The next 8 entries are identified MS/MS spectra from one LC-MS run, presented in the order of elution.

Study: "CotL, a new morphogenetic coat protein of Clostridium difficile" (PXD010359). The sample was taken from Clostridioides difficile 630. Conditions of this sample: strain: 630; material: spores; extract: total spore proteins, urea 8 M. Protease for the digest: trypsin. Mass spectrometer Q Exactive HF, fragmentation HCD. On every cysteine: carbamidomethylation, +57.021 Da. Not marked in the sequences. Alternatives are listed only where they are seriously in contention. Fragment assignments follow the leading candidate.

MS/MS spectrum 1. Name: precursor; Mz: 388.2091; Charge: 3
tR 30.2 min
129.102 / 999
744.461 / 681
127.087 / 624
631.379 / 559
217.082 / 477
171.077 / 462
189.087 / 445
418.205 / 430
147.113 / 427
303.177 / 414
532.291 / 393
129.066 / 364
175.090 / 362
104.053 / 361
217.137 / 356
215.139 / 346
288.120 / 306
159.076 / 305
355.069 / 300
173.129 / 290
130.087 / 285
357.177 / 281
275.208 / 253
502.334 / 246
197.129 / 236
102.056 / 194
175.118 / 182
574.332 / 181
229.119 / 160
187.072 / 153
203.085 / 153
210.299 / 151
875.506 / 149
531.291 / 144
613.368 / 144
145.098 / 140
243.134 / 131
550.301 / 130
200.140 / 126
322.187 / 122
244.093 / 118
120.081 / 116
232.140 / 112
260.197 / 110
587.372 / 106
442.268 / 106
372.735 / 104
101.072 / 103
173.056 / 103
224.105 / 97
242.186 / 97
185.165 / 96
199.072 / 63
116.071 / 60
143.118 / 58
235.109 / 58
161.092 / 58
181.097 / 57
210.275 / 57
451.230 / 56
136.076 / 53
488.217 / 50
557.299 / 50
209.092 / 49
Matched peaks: 147.113 y1 +K; 275.208 y2 +K; 502.334 y4 +NI; 631.379 y5 +E; 744.461 y6 +I; 372.735 y6(2+); 875.506 y7 +M; 531.291 y9(2+) +DA; 217.082 b2 +TD; 288.120 b3 +A; 129.102 y1-18; 130.087 y1-17; 613.368 y5-18; 199.072 b2-18; 189.087 a2; 357.177 internal-IEN; 488.217 internal-MIEN; 102.056 E immonium; 104.053 M immonium
Peptide: TDAMIENIKK, 0.99
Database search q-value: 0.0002; Protein's organism: Clostridioides difficile; Precursor neutral mass: 1161.605 Da

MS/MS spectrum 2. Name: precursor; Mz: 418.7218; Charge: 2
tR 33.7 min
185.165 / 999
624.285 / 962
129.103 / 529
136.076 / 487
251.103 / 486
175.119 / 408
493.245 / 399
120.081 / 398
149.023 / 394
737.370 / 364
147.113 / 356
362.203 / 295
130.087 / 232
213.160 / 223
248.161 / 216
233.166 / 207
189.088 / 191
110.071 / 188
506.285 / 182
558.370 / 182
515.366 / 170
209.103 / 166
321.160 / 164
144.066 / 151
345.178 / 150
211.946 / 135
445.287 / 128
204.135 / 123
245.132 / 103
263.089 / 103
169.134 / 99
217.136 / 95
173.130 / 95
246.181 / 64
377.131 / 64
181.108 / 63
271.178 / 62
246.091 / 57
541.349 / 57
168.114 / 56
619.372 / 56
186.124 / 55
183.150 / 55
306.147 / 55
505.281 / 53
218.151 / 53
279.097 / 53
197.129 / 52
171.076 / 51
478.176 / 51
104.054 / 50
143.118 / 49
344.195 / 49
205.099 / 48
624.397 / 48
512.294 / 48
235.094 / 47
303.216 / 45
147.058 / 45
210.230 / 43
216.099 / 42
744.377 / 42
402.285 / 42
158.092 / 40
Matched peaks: 147.113 y1 +K; 248.161 y2 +T; 362.203 y3 +N; 493.245 y4 +M; 624.285 y5 +M; 737.370 y6 +L; 213.160 b2 +VL; 129.103 y1-18; 130.087 y1-17; 344.195 y3-18; 345.178 y3-17; 185.165 a2; 377.131 internal-MMN; 478.176 internal-MMNT; 104.054 M immonium
Peptide: VLMMNTK, 0.99
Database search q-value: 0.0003; Protein's organism: Clostridioides difficile; Precursor neutral mass: 835.429 Da

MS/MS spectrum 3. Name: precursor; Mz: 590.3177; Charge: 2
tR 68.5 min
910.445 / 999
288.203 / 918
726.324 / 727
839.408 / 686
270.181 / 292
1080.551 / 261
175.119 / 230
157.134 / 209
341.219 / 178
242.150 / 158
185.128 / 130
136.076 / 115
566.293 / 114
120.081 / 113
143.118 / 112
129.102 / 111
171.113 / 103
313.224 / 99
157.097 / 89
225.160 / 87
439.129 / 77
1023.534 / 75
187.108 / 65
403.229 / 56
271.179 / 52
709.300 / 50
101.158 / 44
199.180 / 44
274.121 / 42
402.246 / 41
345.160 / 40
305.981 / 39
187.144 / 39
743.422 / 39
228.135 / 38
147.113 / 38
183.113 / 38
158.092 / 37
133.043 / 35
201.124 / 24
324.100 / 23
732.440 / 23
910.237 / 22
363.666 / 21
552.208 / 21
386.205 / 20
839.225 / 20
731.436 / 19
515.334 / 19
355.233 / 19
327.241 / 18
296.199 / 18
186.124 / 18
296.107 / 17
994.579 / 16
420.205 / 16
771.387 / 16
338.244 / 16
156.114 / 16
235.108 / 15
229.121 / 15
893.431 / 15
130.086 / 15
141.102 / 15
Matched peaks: 175.119 y1 +R; 288.203 y2 +I; 403.229 y3 +D; 566.293 y4 +Y; 726.324 y5 +C; 363.666 y5(2+); 839.408 y6 +I; 420.205 y6(2+); 910.445 y7 +A; 1023.534 y8 +I; 1080.551 y9 +G; 157.097 b2 +VG; 270.181 b3 +I; 341.219 b4 +A; 158.092 y1-17; 271.179 y2-17; 386.205 y3-17; 709.300 y5-17; 129.102 a2; 313.224 a4; 143.118 internal-GI-28; 157.134 internal-IA-28; 171.113 internal-GI; 185.128 internal-IA; 242.150 internal-GIA; 274.121 internal-IC; 296.107 internal-CY-28; 324.100 internal-CY; 345.160 internal-AIC; 355.233 internal-GIAI; 439.129 internal-CYD; 133.043 C(cam) immonium; 136.076 Y immonium
Peptide: VGIAICYDIR, 0.90
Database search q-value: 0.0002; Protein's organism: Clostridioides difficile; Precursor neutral mass: 1178.621 Da

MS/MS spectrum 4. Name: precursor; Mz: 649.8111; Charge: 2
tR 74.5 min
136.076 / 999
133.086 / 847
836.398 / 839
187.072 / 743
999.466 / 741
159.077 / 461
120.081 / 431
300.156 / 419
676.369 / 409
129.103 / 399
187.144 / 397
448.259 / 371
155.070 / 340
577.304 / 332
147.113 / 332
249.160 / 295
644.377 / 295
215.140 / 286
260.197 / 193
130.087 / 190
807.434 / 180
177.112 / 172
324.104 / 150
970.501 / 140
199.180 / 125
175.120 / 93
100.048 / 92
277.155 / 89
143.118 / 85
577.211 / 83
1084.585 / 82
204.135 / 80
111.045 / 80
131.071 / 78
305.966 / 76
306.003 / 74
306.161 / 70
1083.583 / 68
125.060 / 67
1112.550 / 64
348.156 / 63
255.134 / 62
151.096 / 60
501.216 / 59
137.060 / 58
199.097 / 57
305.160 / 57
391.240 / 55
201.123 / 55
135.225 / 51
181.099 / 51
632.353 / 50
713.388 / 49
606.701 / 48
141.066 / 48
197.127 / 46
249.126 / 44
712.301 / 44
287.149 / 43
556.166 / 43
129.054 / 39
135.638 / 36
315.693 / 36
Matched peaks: 147.113 y1 +K; 260.197 y2 +I; 391.240 y3 +M; 448.259 y4 +G; 577.304 y5 +E; 676.369 y6 +V; 836.398 y7 +C; 999.466 y8 +Y; 1112.550 y9 +L; 187.072 b2 +DA; 300.156 b3 +L; 129.103 y1-18; 130.087 y1-17; 159.077 a2; 249.160 internal-LY-28; 277.155 internal-LY; 324.104 internal-YC; 136.076 Y immonium
Peptide: DALYCVEGMIK, 0.99
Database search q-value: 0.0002; Protein's organism: Clostridioides difficile; Precursor neutral mass: 1297.608 Da

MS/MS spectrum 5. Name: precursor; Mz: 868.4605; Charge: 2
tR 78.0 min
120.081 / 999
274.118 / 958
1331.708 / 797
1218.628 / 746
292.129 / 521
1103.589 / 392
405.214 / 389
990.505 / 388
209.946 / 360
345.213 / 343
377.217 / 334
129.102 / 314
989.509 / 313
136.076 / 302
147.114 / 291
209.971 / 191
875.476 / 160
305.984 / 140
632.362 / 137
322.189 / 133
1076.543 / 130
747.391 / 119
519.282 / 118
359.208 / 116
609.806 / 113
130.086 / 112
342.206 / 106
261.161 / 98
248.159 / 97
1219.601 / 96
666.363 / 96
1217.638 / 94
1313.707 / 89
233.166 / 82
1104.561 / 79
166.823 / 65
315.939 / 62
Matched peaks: 147.114 y1 +K; 248.159 y2 +T; 345.213 y3 +P; 519.282 y5 +SS; 632.362 y6 +L; 747.391 y7 +D; 875.476 y8 +K; 990.505 y9 +D; 1103.589 y10 +I; 1218.628 y11 +D; 609.806 y11(2+); 1331.708 y12 +L; 666.363 y12(2+); 292.129 b3 +GSF; 405.214 b4 +I; 1104.561 b10; 1217.638 b11 +L; 129.102 y1-18; 130.086 y1-17; 1313.707 y12-18; 274.118 b3-18; 377.217 a4; 233.166 internal-FI-28; 261.161 internal-FI; 120.081 F immonium
Peptide: GSFILDIDKDLSSPTK, 0.99
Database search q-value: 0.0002; Protein's organism: Clostridioides difficile; Precursor neutral mass: 1734.906 Da

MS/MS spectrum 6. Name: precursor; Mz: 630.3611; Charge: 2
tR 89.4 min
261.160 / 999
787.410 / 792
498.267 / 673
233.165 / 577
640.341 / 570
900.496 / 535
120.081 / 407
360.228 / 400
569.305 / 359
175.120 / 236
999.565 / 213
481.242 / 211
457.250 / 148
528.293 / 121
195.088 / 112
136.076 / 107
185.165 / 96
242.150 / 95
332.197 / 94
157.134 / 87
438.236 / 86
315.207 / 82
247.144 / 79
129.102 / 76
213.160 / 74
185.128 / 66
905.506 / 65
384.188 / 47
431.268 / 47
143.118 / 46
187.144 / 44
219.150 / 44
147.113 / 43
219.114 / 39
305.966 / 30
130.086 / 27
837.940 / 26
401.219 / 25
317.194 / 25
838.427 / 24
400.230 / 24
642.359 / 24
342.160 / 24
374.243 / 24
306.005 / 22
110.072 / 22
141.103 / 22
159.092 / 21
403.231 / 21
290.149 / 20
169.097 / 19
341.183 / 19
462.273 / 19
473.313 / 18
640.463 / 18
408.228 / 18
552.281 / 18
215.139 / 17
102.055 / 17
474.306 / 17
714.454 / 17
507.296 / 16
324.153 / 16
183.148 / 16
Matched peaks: 175.120 y1 +R; 401.219 y3 +PE; 498.267 y4 +P; 569.305 y5 +A; 640.341 y6 +A; 787.410 y7 +F; 900.496 y8 +L; 999.565 y9 +V; 261.160 b2 +LF; 360.228 b3 +V; 473.313 b4 +L; 384.188 y3-17; 481.242 y4-17; 552.281 y5-17; 233.165 a2; 141.103 internal-AP-28; 169.097 internal-AP; 185.165 internal-VL-28; 213.160 internal-VL; 219.114 internal-FA; 219.150 internal-FV-28; 247.144 internal-FV; 290.149 internal-FAA; 324.153 internal-PPE; 332.197 internal-LFA; 403.231 internal-LFAA; 431.268 internal-VLFA; 507.296 internal-FVLF; 102.055 E immonium; 120.081 F immonium
Peptide: LFVLFAAPPER, 0.99
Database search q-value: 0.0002; Protein's organism: Clostridioides difficile; Precursor neutral mass: 1258.708 Da

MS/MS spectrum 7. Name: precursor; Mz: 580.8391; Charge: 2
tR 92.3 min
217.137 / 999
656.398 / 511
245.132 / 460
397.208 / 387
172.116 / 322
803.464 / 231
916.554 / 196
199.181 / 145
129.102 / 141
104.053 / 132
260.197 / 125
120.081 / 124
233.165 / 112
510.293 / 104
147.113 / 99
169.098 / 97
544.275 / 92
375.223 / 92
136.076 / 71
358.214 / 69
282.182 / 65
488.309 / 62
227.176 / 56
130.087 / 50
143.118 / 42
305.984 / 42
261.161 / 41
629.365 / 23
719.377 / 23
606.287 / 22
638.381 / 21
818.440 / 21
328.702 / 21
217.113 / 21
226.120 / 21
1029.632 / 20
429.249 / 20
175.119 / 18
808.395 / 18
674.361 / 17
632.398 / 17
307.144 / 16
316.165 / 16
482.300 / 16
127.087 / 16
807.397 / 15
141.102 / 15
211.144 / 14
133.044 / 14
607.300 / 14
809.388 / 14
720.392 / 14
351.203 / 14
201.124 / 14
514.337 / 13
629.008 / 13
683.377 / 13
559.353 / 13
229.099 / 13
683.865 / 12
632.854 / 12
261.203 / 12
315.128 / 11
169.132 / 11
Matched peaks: 147.113 y1 +K; 260.197 y2 +I; 375.223 y3 +D; 488.309 y4 +I; 559.353 y5 +A; 656.398 y6 +P; 328.702 y6(2+); 803.464 y7 +F; 916.554 y8 +I; 1029.632 y9 +I; 245.132 b2 +MI; 358.214 b3 +I; 129.102 y1-18; 130.087 y1-17; 638.381 y6-18; 217.137 a2; 141.102 internal-PA-28; 169.098 internal-PA; 199.181 internal-II-28; 227.176 internal-II; 233.165 internal-IF-28; 261.161 internal-IF; 282.182 internal-PAI; 316.165 internal-FPA; 397.208 internal-PAID; 429.249 internal-IFPA; 510.293 internal-PAIDI; 104.053 M immonium; 120.081 F immonium
Peptide: MIIFPAIDIK, 0.99
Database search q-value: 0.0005; Protein's organism: Clostridioides difficile; Precursor neutral mass: 1159.664 Da
Probably co-isolated: KYDQAIVIGPMIMMK [z=3] - 606.287 b5; 719.377 b6; 807.397 y7; 818.440 b7

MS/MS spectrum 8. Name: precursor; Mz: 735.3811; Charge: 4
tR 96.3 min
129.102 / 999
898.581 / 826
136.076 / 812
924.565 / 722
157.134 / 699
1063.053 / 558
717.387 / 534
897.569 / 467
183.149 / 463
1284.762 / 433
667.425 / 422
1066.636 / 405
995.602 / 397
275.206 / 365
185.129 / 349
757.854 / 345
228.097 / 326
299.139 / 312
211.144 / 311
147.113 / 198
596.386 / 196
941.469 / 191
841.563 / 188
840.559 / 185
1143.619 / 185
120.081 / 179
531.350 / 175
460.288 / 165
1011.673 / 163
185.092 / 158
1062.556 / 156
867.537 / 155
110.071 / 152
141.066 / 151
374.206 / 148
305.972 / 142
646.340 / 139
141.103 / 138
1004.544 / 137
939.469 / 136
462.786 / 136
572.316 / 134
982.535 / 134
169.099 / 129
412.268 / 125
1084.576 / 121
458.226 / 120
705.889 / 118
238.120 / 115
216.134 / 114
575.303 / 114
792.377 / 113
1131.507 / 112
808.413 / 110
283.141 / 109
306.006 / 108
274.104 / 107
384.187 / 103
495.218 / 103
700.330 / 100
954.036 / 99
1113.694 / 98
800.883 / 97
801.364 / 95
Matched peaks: 147.113 y1 +K; 275.206 y2 +K; 412.268 y3 +H; 596.386 y5 +AL; 667.425 y6 +A; 867.537 y8 +SL; 924.565 y9 +G; 462.786 y9(2+); 995.602 y10 +A; 1066.636 y11 +A; 954.036 y19(2+); 982.535 y20(2+) +G; 1084.576 y22(2+) +GF; 700.330 b8; 129.102 y1-18; 141.066 b2-18; 228.097 b3-18; 283.141 internal-PAN; 384.187 internal-PANT; 110.071 H immonium; 120.081 F immonium; 136.076 Y immonium
Peptide: GTSPANTAAGFGDHYAGLALAAGSLAALHKK, 0.90
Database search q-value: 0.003; Protein's organism: Clostridioides difficile; Precursor neutral mass: 2937.495 Da